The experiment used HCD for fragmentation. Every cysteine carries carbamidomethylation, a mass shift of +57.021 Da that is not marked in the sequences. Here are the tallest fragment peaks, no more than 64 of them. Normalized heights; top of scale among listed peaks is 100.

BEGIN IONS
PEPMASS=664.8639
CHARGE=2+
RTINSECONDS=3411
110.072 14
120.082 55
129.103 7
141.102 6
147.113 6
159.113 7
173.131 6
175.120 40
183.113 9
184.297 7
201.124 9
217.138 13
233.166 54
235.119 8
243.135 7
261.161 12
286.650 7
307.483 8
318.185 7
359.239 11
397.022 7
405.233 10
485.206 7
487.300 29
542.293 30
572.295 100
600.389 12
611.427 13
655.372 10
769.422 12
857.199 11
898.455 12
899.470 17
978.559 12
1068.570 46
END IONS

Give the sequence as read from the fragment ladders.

A neutral mass of 1327.713 Da follows from the precursor at m/z 664.8639 with charge 2+.

Stepping through the y ions from the C-terminus, beginning from water plus a proton (19.018):
y1 175.120: +156.102 = R
y3 405.233: +230.113 = tentatively M + V, order unknown
y4 542.293: +137.060 = H
y5 655.372: +113.079 = L/I
y6 769.422: +114.050 = N
y7 898.455: +129.033 = E
y9 1068.570: +170.115 = tentatively A + V, or G + L/I, order unknown
Last y -> MH+ (whole peptide): 260.15 = tentatively F + L/I, order unknown

b series from the N-terminal end, starting value H+ (1.007):
b2 261.161: +260.154 = tentatively F + L/I, order unknown
b3 318.185: +57.024 = G

Joining the ladders at b 318.185 and y 898.455: 113.09 = L/I

These singly charged ions give only part of the sequence: {260.154}GLENLH{230.113}R. Each L may be isoleucine.

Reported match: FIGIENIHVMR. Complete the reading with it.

FI weighs 260.152, for the gap of 260.154.
VM weighs 230.109, for the gap of 230.113.
Whole peptide: calculated 1327.707 Da, measured 1327.713.

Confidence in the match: firm
Fragment ions:
imm H: 110.072
imm F: 120.082
y(1): 175.120
a(2): 233.166
int IE: 243.135
b(2): 261.161
b(3): 318.185
y(3): 405.233
y(4): 542.293
y(5): 655.372
y(6): 769.422
y(7): 898.455
y(9): 1068.570